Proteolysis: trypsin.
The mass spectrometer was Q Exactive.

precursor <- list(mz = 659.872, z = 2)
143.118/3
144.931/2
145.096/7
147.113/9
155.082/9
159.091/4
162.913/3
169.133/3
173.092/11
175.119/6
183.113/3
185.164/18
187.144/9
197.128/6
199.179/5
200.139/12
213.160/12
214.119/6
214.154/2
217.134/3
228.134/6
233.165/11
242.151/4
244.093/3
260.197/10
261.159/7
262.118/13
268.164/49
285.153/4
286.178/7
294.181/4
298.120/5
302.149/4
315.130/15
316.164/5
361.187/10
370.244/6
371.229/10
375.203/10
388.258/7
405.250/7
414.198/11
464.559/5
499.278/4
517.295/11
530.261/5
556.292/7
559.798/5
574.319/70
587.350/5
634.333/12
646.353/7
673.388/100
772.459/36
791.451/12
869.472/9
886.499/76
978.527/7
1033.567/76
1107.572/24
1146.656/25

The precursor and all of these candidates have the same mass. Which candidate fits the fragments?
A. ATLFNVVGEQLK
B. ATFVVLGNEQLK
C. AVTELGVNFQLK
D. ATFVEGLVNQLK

Answer: A (ATLFNVVGEQLK).

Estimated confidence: almost certain
Annotated peaks: 145.096 -> a2 | 147.113 -> y1 | 155.082 -> b2-H2O | 173.092 -> b2 | 214.119 -> internal NV | 214.154 -> internal QL-CO | 233.165 -> internal LF-CO | 242.151 -> internal QL | 260.197 -> y2 | 261.159 -> internal LF | 262.118 -> internal FN | 268.164 -> b3-H2O | 286.178 -> b3 | 315.130 -> internal GEQ | 361.187 -> internal FNV | 370.244 -> y3-H2O | 371.229 -> y3-NH3 | 375.203 -> internal LFN | 388.258 -> y3 | 414.198 -> internal VGEQ | 517.295 -> y4 | 530.261 -> b5-NH3 | 574.319 -> y5 | 646.353 -> b6 | 673.388 -> y6 | 772.459 -> y7 | 869.472 -> y8-NH3 | 886.499 -> y8 | 1033.567 -> y9 | 1146.656 -> y10